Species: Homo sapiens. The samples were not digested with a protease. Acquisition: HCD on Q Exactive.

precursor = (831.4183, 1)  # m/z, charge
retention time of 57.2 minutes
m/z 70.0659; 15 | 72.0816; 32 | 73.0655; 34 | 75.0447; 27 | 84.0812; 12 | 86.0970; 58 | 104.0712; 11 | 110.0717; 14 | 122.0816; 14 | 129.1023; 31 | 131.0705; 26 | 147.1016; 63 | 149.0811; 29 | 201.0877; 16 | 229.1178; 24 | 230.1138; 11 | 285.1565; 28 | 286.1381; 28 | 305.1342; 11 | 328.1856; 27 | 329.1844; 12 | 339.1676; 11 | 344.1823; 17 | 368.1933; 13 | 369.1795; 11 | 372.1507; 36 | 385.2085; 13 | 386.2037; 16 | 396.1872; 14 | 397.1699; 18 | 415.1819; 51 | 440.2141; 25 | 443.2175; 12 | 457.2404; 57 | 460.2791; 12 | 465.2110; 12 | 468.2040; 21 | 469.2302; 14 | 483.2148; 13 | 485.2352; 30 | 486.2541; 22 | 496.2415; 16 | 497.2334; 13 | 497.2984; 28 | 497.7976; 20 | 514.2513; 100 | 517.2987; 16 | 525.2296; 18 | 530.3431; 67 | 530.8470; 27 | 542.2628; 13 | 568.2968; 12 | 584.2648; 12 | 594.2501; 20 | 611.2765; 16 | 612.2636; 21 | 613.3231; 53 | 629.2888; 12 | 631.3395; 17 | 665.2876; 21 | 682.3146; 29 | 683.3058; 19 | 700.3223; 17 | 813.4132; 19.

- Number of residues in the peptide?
  Residue count: 9.

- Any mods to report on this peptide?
  No, nothing to report.

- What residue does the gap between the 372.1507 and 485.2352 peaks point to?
  Difference 113.0845, in line with leucine or isoleucine (L/I) (residue mass 113.0841).

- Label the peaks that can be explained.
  [(460.2791, "y5"), (517.2987, "y6 +G"), (631.3395, "y7 +N"), (201.0877, "b2 +AE"), (372.1507, "b4 +NG"), (485.2352, "b5 +L"), (542.2628, "b6 +G"), (629.2888, "b7 +S"), (700.3223, "b8 +A"), (329.1844, "y4-H2O"), (613.3231, "y7-H2O"), (468.2040, "b5-NH3"), (525.2296, "b6-NH3"), (611.2765, "b7-H2O"), (612.2636, "b7-NH3"), (682.3146, "b8-H2O"), (683.3058, "b8-NH3"), (457.2404, "a5"), (813.4132, "parent-H2O"), (285.1565, "int. NGL"), (86.0970, "imm(L/I)")]

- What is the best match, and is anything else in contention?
  AENGLGSAL
How sure: 0.99

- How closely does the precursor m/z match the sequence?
  The calculated m/z equals 831.4207; accordingly, the error equals -2.9 ppm.

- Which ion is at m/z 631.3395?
  Peak m/z 631.3395 -> y7: the last 7 residues (NGLGSAL), charge 1+.

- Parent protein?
  Chromodomain Y-like protein 2 (CDYL2, Q8N8U2), residues 201 to 209.

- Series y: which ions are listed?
  y5, y6 and y7.